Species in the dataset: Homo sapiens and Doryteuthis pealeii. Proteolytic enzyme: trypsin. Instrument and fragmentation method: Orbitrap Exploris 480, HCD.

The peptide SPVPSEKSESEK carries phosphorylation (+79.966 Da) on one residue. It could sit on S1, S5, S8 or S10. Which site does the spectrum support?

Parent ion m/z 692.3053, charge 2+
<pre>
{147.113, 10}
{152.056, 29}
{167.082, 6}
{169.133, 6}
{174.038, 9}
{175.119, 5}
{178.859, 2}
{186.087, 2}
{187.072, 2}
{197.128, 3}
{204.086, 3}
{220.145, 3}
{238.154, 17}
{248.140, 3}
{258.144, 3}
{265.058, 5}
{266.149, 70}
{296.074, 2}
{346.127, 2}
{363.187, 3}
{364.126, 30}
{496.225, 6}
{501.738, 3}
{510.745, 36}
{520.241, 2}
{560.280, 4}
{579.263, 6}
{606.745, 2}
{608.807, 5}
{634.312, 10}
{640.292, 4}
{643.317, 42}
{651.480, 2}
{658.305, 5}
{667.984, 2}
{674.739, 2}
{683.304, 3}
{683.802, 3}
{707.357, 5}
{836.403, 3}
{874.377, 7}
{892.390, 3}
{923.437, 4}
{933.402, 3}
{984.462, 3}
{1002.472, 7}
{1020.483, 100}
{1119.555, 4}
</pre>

The modified residue is S1: S[+79.9663]PVPSEKSESEK. Agreement with b3 at 364.126, y9 2+ at 510.745 and y9 at 1020.483 is found for S1 but not for S5. A modification at S1 accounts for b3 at 364.126, y9 2+ at 510.745 and y9 at 1020.483, whereas one at S8 does not. For b3 at 364.126, y9 2+ at 510.745 and y9 at 1020.483, S1 gives a match and placement on S10 gives none.

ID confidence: confident
Matched peaks:
147.11: y1
167.08: b2-H3PO4
169.13: int. PV-CO
197.13: int. PV
258.14: y2-H2O
265.06: b2
266.15: b3-H3PO4
346.13: int. ESE
363.19: y3
364.13: b3
501.74: y9-H2O 2+
510.75: y9 2+
560.28: y10 2+
579.26: y5
608.81: y11 2+
643.32: parent-H3PO4 2+
658.31: int. PSEKSE
683.30: parent-H2O 2+
683.80: parent-H2O 2+ isotope
707.36: y6
836.40: y7
874.38: b8-H2O
892.39: b8
923.44: y8
1002.47: y9-H2O
1020.48: y9
1119.56: y10